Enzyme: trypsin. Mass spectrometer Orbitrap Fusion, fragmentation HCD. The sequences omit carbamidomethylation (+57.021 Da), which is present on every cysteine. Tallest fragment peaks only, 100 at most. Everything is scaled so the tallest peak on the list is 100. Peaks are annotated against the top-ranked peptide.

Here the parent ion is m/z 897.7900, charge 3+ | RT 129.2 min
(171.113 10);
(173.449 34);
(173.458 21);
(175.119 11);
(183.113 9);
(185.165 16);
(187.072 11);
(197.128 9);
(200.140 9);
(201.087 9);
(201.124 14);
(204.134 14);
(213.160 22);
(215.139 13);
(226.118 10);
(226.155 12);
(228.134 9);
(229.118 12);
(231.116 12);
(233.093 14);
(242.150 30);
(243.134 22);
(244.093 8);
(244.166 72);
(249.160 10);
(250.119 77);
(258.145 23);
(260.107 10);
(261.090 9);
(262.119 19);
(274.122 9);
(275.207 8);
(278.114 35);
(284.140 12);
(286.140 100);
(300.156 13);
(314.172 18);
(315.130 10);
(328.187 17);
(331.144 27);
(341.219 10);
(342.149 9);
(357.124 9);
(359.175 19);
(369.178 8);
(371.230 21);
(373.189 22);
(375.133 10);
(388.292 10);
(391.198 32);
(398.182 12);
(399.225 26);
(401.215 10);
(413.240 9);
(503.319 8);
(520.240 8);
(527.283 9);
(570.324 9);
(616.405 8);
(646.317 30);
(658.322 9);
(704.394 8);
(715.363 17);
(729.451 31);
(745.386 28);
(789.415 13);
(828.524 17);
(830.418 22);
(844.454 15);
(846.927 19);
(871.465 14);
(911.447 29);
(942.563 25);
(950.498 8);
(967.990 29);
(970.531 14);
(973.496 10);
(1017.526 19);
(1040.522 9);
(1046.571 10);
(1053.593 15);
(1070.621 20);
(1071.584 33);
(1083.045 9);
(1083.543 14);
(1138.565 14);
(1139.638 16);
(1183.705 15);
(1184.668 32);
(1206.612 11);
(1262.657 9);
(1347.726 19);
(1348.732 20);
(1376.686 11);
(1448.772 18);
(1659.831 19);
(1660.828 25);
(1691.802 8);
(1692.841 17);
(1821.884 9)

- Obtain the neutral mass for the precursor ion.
  2690.348 Da, found by subtracting 1.00728 from the m/z and multiplying the difference by 3.

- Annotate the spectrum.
  286.140 (b3) | 244.166 (y2) | 1071.584 (y10) | 1184.668 (y11) | 967.990 (y17 2+) | 911.447 (y16 2+) | 399.225 (b4) | 258.145 (a3) | 373.189 (int IQM) | 371.230 (a4) | 1348.732 (y12 13C) | 1347.726 (y12) | 1017.526 (y18 2+) | 359.175 (int QMV) | 846.927 (y15 2+) | 1448.772 (y13) | 715.363 (y7) | 1692.841 (y15) | 328.187 (int DVI) | 871.465 (y8) | 1083.543 (y19 2+ 13C) | 1138.565 (y20-NH3 2+) | 970.531 (y9) | 789.415 (y14 2+) | 226.155 (y2-H2O) | 229.118 (y4-NH3 2+) | 187.072 (b2) | 341.219 (int VIQ) | 1083.045 (y19 2+) | 1821.884 (y16) | 527.283 (b5) | 658.322 (b6)

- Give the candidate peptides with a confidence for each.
  ADVIQMVLEDETYLTVRPSGTEPK (99%)

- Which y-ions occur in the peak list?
  y2, y7, y8, y9, y10, y11, y12, y13, y14, y15, y16, y17, y18 and y19.

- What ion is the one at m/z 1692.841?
  The identity of the m/z 1692.841 peak is y15: the last 15 residues (DETYLTVRPSGTEPK), charge 1+.

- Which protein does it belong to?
  Phosphoglucomutase/phosphomannomutase, alpha/beta/alpha domain II (pgm, D5RAG9), residues 524 to 547.